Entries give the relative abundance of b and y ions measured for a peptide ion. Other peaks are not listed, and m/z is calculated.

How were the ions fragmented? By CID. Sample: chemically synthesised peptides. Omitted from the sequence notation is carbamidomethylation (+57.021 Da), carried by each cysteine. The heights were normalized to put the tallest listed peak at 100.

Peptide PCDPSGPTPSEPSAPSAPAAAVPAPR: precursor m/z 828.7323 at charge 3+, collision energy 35
pic 258.0907 intensité 1 [b2]
pic 270.1686 intensité 1 [y5++]
pic 272.1717 intensité 4 [y2]
pic 341.2057 intensité 4 [y7++]
pic 343.2088 intensité 4 [y3]
pic 373.1176 intensité 7 [b3]
pic 376.7243 intensité 1 [y8++]
pic 425.2507 intensité 14 [y9++]
pic 440.2616 intensité 47 [y4]
pic 470.1704 intensité 3 [b4]
pic 504.2853 intensité 1 [y11++]
pic 539.3300 intensité 22 [y5]
pic 552.8116 intensité 46 [y12++]
pic 557.2025 intensité 17 [b5]
pic 588.3302 intensité 6 [y13++]
pic 610.3671 intensité 26 [y6]
pic 614.2239 intensité 21 [b6]
pic 680.3726 intensité 54 [y15++]
pic 681.4042 intensité 58 [y7]
pic 711.2767 intensité 11 [b7]
pic 744.8939 intensité 22 [y16++]
pic 752.4413 intensité 12 [y8]
pic 812.3243 intensité 65 [b8]
pic 849.4941 intensité 100 [y9]
pic 887.4601 intensité 1 [y19++]
pic 909.3771 intensité 3 [b9]
pic 920.5312 intensité 17 [y10]
pic 996.4091 intensité 22 [b10]
pic 1007.5632 intensité 6 [y11]
pic 1008.0132 intensité 6 [y22++]
pic 1056.5397 intensité 8 [y23++]
pic 1104.6160 intensité 65 [y12]
pic 1125.4517 intensité 67 [b11]
pic 1175.6531 intensité 2 [y13]
pic 1194.0685 intensité 2 [y25++]
pic 1222.5045 intensité 1 [b12]
pic 1262.6852 intensité 1 [y14]
pic 1309.5365 intensité 4 [b13]
pic 1359.7379 intensité 6 [y15]
pic 1380.5736 intensité 33 [b14]
pic 1488.7805 intensité 1 [y16]
pic 1575.8125 intensité 1 [y17]
pic 1635.6956 intensité 7 [b17]

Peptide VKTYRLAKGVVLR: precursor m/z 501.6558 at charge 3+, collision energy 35
pic 165.1128 intensité 1 [b3++]
pic 175.1190 intensité 2 [y1]
pic 194.1394 intensité 1 [y3++]
pic 228.1707 intensité 7 [b2]
pic 272.1843 intensité 1 [y5++]
pic 288.2030 intensité 1 [y2]
pic 329.2183 intensité 1 [b3]
pic 336.2318 intensité 2 [y6++]
pic 371.7503 intensité 1 [y7++]
pic 381.2371 intensité 1 [b6++]
pic 387.2714 intensité 4 [y3]
pic 416.7556 intensité 1 [b7++]
pic 428.2924 intensité 1 [y8++]
pic 486.3398 intensité 3 [y4]
pic 492.2816 intensité 3 [b4]
pic 506.3429 intensité 1 [y9++]
pic 509.3138 intensité 2 [b9++]
pic 543.3613 intensité 20 [y5]
pic 558.8480 intensité 2 [b10++]
pic 587.8746 intensité 14 [y10++]
pic 608.3823 intensité 2 [b11++]
pic 638.3984 intensité 100 [y11++]
pic 648.3828 intensité 1 [b5]
pic 664.9243 intensité 2 [b12++]
pic 671.4563 intensité 4 [y6]
pic 702.4459 intensité 8 [y12++]
pic 742.4934 intensité 1 [y7]
pic 761.4669 intensité 1 [b6]
pic 832.5040 intensité 3 [b7]
pic 855.5775 intensité 1 [y8]
pic 960.5989 intensité 1 [b8]
pic 1017.6204 intensité 1 [b9]

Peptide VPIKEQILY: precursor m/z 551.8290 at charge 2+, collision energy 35
pic 182.0812 intensité 14 [y1]
pic 197.1284 intensité 3 [b2]
pic 284.1787 intensité 1 [b5++]
pic 295.1652 intensité 21 [y2]
pic 310.2125 intensité 4 [b3]
pic 348.2080 intensité 1 [b6++]
pic 404.7500 intensité 20 [b7++]
pic 408.2493 intensité 2 [y3]
pic 438.3075 intensité 14 [b4]
pic 453.7684 intensité 11 [y7++]
pic 461.2920 intensité 97 [b8++]
pic 502.2948 intensité 100 [y8++]
pic 536.3079 intensité 1 [y4]
pic 567.3501 intensité 2 [b5]
pic 665.3505 intensité 1 [y5]
pic 695.4086 intensité 7 [b6]
pic 793.4454 intensité 8 [y6]
pic 808.4927 intensité 47 [b7]
pic 906.5295 intensité 11 [y7]
pic 921.5768 intensité 33 [b8]
pic 1003.5823 intensité 4 [y8]

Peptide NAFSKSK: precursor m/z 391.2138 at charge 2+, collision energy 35
pic 147.1128 intensité 2 [y1]
pic 186.0873 intensité 25 [b2]
pic 225.1396 intensité 1 [y4++]
pic 234.1448 intensité 6 [y2]
pic 298.6738 intensité 5 [y5++]
pic 318.1610 intensité 1 [b6++]
pic 333.1557 intensité 20 [b3]
pic 334.1923 intensité 23 [y6++]
pic 362.2398 intensité 7 [y3]
pic 420.1878 intensité 2 [b4]
pic 449.2718 intensité 34 [y4]
pic 548.2827 intensité 2 [b5]
pic 596.3402 intensité 100 [y5]
pic 635.3148 intensité 3 [b6]
pic 667.3774 intensité 8 [y6]

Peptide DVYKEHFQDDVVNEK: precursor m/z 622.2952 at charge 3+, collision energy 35
pic 215.1026 intensité 3 [b2]
pic 245.1370 intensité 1 [y4++]
pic 276.1554 intensité 3 [y2]
pic 318.1554 intensité 1 [b5++]
pic 352.1847 intensité 1 [y6++]
pic 378.1660 intensité 1 [b3]
pic 386.6848 intensité 3 [b6++]
pic 390.1983 intensité 4 [y3]
pic 460.2191 intensité 3 [b7++]
pic 473.7274 intensité 2 [y8++]
pic 489.2667 intensité 6 [y4]
pic 506.2609 intensité 1 [b4]
pic 524.2484 intensité 6 [b8++]
pic 547.2617 intensité 8 [y9++]
pic 581.7618 intensité 7 [b9++]
pic 588.3351 intensité 9 [y5]
pic 615.7911 intensité 2 [y10++]
pic 635.3035 intensité 1 [b5]
pic 639.2753 intensité 7 [b10++]
pic 680.3124 intensité 7 [y11++]
pic 688.8095 intensité 5 [b11++]
pic 703.3621 intensité 8 [y6]
pic 738.3437 intensité 3 [b12++]
pic 744.3599 intensité 22 [y12++]
pic 772.3624 intensité 14 [b6]
pic 795.3652 intensité 3 [b13++]
pic 818.3890 intensité 21 [y7]
pic 825.8915 intensité 100 [y13++]
pic 859.8865 intensité 5 [b14++]
pic 875.4258 intensité 1 [y14++]
pic 919.4308 intensité 3 [b7]
pic 946.4476 intensité 8 [y8]
pic 1047.4894 intensité 1 [b8]
pic 1093.5160 intensité 3 [y9]
pic 1162.5164 intensité 1 [b9]
pic 1230.5750 intensité 1 [y10]
pic 1277.5433 intensité 1 [b10]
pic 1359.6176 intensité 1 [y11]
pic 1376.6117 intensité 1 [b11]
pic 1475.6802 intensité 1 [b12]
pic 1487.7125 intensité 1 [y12]
pic 1589.7230 intensité 1 [b13]

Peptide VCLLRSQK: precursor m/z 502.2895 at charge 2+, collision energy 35
pic 147.1128 intensité 2 [y1]
pic 260.1064 intensité 35 [b2]
pic 275.1714 intensité 1 [y2]
pic 316.1979 intensité 1 [y5++]
pic 362.2034 intensité 9 [y3]
pic 372.7400 intensité 5 [y6++]
pic 373.1904 intensité 17 [b3]
pic 429.2367 intensité 3 [b7++]
pic 452.7553 intensité 100 [y7++]
pic 486.2745 intensité 4 [b4]
pic 518.3045 intensité 20 [y4]
pic 631.3886 intensité 48 [y5]
pic 642.3755 intensité 14 [b5]
pic 729.4076 intensité 6 [b6]
pic 744.4727 intensité 96 [y6]
pic 857.4662 intensité 34 [b7]
pic 904.5033 intensité 10 [y7]

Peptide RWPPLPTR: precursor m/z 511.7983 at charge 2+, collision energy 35
pic 175.1190 intensité 21 [y1]
pic 269.1502 intensité 4 [b4++]
pic 276.1666 intensité 2 [y2]
pic 292.1818 intensité 2 [y5++]
pic 325.6923 intensité 1 [b5++]
pic 340.7081 intensité 14 [y6++]
pic 343.1877 intensité 25 [b2]
pic 373.2194 intensité 10 [y3]
pic 374.2187 intensité 1 [b6++]
pic 433.7478 intensité 2 [y7++]
pic 440.2405 intensité 2 [b3]
pic 486.3035 intensité 5 [y4]
pic 537.2932 intensité 3 [b4]
pic 583.3562 intensité 12 [y5]
pic 650.3773 intensité 63 [b5]
pic 680.4090 intensité 100 [y6]
pic 747.4301 intensité 2 [b6]
pic 848.4777 intensité 38 [b7]
pic 866.4883 intensité 89 [y7]

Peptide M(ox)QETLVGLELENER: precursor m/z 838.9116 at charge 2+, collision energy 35
pic 276.1013 intensité 2 [b2]
pic 304.1616 intensité 1 [y2]
pic 405.1439 intensité 5 [b3]
pic 418.2045 intensité 6 [y3]
pic 480.2433 intensité 1 [y8++]
pic 506.1915 intensité 4 [b4]
pic 547.2471 intensité 9 [y4]
pic 586.3195 intensité 1 [y10++]
pic 619.2756 intensité 9 [b5]
pic 660.3311 intensité 18 [y5]
pic 701.3646 intensité 9 [y12++]
pic 718.3440 intensité 31 [b6]
pic 765.3939 intensité 2 [y13++]
pic 775.3655 intensité 8 [b7]
pic 789.3737 intensité 33 [y6]
pic 888.4495 intensité 12 [b8]
pic 902.4578 intensité 10 [y7]
pic 959.4792 intensité 100 [y8]
pic 1017.4921 intensité 8 [b9]
pic 1058.5476 intensité 38 [y9]
pic 1130.5762 intensité 7 [b10]
pic 1171.6317 intensité 11 [y10]
pic 1259.6188 intensité 6 [b11]
pic 1272.6794 intensité 13 [y11]
pic 1373.6617 intensité 2 [b12]
pic 1401.7220 intensité 7 [y12]
pic 1502.7043 intensité 4 [b13]
pic 1529.7805 intensité 1 [y13]

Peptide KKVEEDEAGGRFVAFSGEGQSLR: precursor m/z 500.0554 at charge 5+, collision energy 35
pic 162.4409 intensité 1 [b4+++]
pic 175.1190 intensité 13 [y1]
pic 188.1212 intensité 4 [y3++]
pic 205.4551 intensité 1 [b5+++]
pic 243.1577 intensité 8 [b4++]
pic 243.7974 intensité 5 [b6+++]
pic 252.1505 intensité 7 [y4++]
pic 257.1972 intensité 1 [b2]
pic 280.6612 intensité 32 [y5++]
pic 288.2030 intensité 28 [y2]
pic 307.6790 intensité 1 [b5++]
pic 310.4907 intensité 1 [b8+++]
pic 329.4978 intensité 2 [b9+++]
pic 345.1825 intensité 6 [y6++]
pic 348.5050 intensité 2 [b10+++]
pic 356.2656 intensité 11 [b3]
pic 365.1925 intensité 9 [b6++]
pic 373.6932 intensité 17 [y7++]
pic 375.2350 intensité 100 [y3]
pic 417.2092 intensité 10 [y8++]
pic 429.7138 intensité 9 [b7++]
pic 449.5615 intensité 6 [b12+++]
pic 465.2324 intensité 13 [b8++]
pic 482.5843 intensité 40 [b13+++]
pic 485.2564 intensité 100 [y13+++]
pic 485.3082 intensité 100 [b4]
pic 490.7434 intensité 64 [y9++]
pic 493.7431 intensité 5 [b9++]
pic 503.2936 intensité 4 [y4]
pic 504.2635 intensité 6 [y14+++]
pic 506.2633 intensité 41 [b14+++]
pic 522.2538 intensité 15 [b10++]
pic 523.2707 intensité 3 [y15+++]
pic 526.2620 intensité 4 [y10++]
pic 546.9498 intensité 7 [y16+++]
pic 555.2861 intensité 94 [b15+++]
pic 560.3151 intensité 68 [y5]
pic 575.7962 intensité 6 [y11++]
pic 589.9639 intensité 9 [y17+++]
pic 600.3044 intensité 11 [b11++]
pic 603.3040 intensité 66 [b17+++]
pic 614.3508 intensité 7 [b5]
pic 628.3063 intensité 11 [y18+++]
pic 646.3182 intensité 63 [b18+++]
pic 649.3304 intensité 5 [y12++]
pic 665.3253 intensité 53 [b19+++]
pic 671.3204 intensité 30 [y19+++]
pic 673.8386 intensité 3 [b12++]
pic 689.3577 intensité 7 [y6]
pic 708.0115 intensité 6 [b20+++]
pic 714.3347 intensité 2 [y20+++]
pic 723.3728 intensité 19 [b13++]
pic 727.3810 intensité 2 [y13++]
pic 729.3777 intensité 6 [b6]
pic 737.0222 intensité 2 [b21+++]
pic 746.3792 intensité 4 [y7]
pic 747.3575 intensité 1 [y21+++]
pic 758.8914 intensité 71 [b14++]
pic 774.7169 intensité 1 [b22+++]
pic 784.4024 intensité 1 [y15++]
pic 790.0558 intensité 1 [y22+++]
pic 832.4255 intensité 41 [b15++]
pic 833.4112 intensité 10 [y8]
pic 858.4203 intensité 2 [b7]
pic 875.9416 intensité 7 [b16++]
pic 884.4423 intensité 1 [y17++]
pic 904.4523 intensité 7 [b17++]
pic 929.4575 intensité 1 [b8]
pic 980.4796 intensité 1 [y9]
pic 986.4789 intensité 1 [b9]
pic 997.4843 intensité 1 [b19++]
pic 1006.4771 intensité 1 [y19++]
pic 1043.5004 intensité 1 [b10]
pic 1061.5137 intensité 1 [b20++]
pic 1120.5326 intensité 1 [y21++]

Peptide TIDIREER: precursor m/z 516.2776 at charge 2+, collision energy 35
pic 175.1190 intensité 8 [y1]
pic 215.1390 intensité 1 [b2]
pic 295.1562 intensité 1 [y4++]
pic 300.1792 intensité 1 [b5++]
pic 304.1616 intensité 32 [y2]
pic 330.1660 intensité 1 [b3]
pic 351.6983 intensité 100 [y5++]
pic 409.2118 intensité 11 [y6++]
pic 429.2218 intensité 1 [b7++]
pic 433.2041 intensité 3 [y3]
pic 443.2500 intensité 1 [b4]
pic 465.7538 intensité 1 [y7++]
pic 589.3052 intensité 1 [y4]
pic 599.3511 intensité 2 [b5]
pic 702.3893 intensité 1 [y5]
pic 728.3937 intensité 27 [b6]
pic 817.4163 intensité 2 [y6]
pic 857.4363 intensité 8 [b7]
pic 930.5003 intensité 1 [y7]

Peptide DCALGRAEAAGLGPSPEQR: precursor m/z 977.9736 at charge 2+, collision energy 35
pic 303.1775 intensité 3 [y2]
pic 347.1020 intensité 1 [b3]
pic 432.2201 intensité 1 [y3]
pic 460.1860 intensité 1 [b4]
pic 508.2349 intensité 1 [b10++]
pic 517.2075 intensité 1 [b5]
pic 529.2729 intensité 2 [y4]
pic 606.3044 intensité 1 [y12++]
pic 616.3049 intensité 1 [y5]
pic 621.7984 intensité 1 [b13++]
pic 670.3248 intensité 1 [b14++]
pic 673.3086 intensité 2 [b6]
pic 713.3577 intensité 4 [y6]
pic 719.8735 intensité 1 [y14++]
pic 744.3458 intensité 1 [b7]
pic 748.3842 intensité 1 [y15++]
pic 762.3672 intensité 1 [b16++]
pic 770.3792 intensité 7 [y7]
pic 804.9263 intensité 1 [y16++]
pic 826.8885 intensité 1 [b17++]
pic 840.4448 intensité 3 [y17++]
pic 873.3883 intensité 7 [b8]
pic 883.4632 intensité 2 [y8]
pic 890.9178 intensité 1 [b18++]
pic 920.4601 intensité 100 [y18++]
pic 940.4847 intensité 5 [y9]
pic 944.4254 intensité 2 [b9]
pic 1011.5218 intensité 3 [y10]
pic 1015.4626 intensité 3 [b10]
pic 1072.4840 intensité 1 [b11]
pic 1082.5588 intensité 11 [y11]
pic 1185.5681 intensité 5 [b12]
pic 1211.6014 intensité 2 [y12]
pic 1242.5896 intensité 3 [b13]
pic 1282.6385 intensité 5 [y13]
pic 1339.6423 intensité 1 [b14]
pic 1426.6743 intensité 3 [b15]
pic 1438.7397 intensité 1 [y14]
pic 1495.7612 intensité 1 [y15]
pic 1523.7271 intensité 1 [b16]
pic 1608.8452 intensité 1 [y16]
pic 1652.7697 intensité 7 [b17]
pic 1780.8282 intensité 2 [b18]

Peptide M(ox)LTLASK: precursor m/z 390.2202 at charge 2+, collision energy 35
pic 147.1128 intensité 5 [y1]
pic 234.1448 intensité 30 [y2]
pic 260.1605 intensité 2 [y5++]
pic 261.1267 intensité 44 [b2]
pic 305.1819 intensité 18 [y3]
pic 362.1744 intensité 7 [b3]
pic 418.2660 intensité 17 [y4]
pic 475.2585 intensité 2 [b4]
pic 519.3137 intensité 100 [y5]
pic 546.2956 intensité 4 [b5]
pic 632.3978 intensité 12 [y6]
pic 633.3276 intensité 7 [b6]